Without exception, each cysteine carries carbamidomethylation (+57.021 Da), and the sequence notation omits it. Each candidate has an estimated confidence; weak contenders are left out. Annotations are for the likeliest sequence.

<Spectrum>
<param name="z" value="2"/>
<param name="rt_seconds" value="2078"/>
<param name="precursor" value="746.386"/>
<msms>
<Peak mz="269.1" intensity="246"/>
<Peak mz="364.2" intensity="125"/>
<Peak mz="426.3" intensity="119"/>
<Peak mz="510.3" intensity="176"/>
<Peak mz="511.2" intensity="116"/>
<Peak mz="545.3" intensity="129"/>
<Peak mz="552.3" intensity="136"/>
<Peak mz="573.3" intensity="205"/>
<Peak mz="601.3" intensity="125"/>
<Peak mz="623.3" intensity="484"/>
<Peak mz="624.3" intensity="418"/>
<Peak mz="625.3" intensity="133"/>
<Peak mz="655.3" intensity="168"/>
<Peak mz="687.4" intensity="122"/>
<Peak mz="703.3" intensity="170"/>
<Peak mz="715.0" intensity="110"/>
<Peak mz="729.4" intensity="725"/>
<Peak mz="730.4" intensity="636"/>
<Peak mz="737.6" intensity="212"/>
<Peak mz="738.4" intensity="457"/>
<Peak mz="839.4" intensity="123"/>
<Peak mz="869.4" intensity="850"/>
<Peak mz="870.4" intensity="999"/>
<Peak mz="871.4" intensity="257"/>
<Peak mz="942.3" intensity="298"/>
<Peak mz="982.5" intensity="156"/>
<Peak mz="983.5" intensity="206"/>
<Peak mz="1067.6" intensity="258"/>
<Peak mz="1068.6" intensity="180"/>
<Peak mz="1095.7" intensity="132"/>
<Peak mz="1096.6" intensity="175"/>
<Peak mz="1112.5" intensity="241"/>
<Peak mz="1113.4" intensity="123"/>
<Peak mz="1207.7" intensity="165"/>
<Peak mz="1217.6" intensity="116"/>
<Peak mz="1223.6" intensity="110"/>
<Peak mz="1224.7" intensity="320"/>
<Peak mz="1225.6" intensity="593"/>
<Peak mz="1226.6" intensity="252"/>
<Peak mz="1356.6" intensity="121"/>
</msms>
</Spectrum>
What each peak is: 869.4 is y8, 623.3 is b5, 269.1 is b2, 737.6 is p-H2O++, 510.3 is b4, 703.3 is b6-NH3, 982.5 is y9, 1095.7 is y10, 601.3 is y5, 426.3 is y8-H2O++, 1223.6 is y11
Possible peptides: {"HMQLLPGNPVEEK": "99%"}
Modifications: none
Chemical formula: C65H106N18O20S
Theoretical neutral mass: 1490.7551 Da
Bond coverage: 5 of 12
Protein match: Flagellar associated protein (CHLRE_16g668150v5, A0A2K3CUF3)
Location: 595-607
Species: Chlamydomonas reinhardtii
Residues whose order the peaks leave open: H1-M2, P6-N8, P9-K13

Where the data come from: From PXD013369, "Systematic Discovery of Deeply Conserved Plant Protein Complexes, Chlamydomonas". Sample origin: Chlamydomonas reinhardtii. Co-fractionation mass spectrometry (CF-MS) of Chlamydomonas reinhardtii native protein extracts, used to find conserved plant protein complexes. Whole-organism extract of strain UTEX 90 was separated by size exclusion and by ion exchange chromatography. An attempted nuclear extract of the cell-wall-less strain UTEX 2337 was separated by size exclusion. Each fraction was analysed by LC-MS/MS. The sample: run type: fraction series; material: whole cells; fraction: 50. Digestion protease: trypsin. Precursors were fragmented using CID. Fragment masses are of low resolution, good to about 0.5 m/z.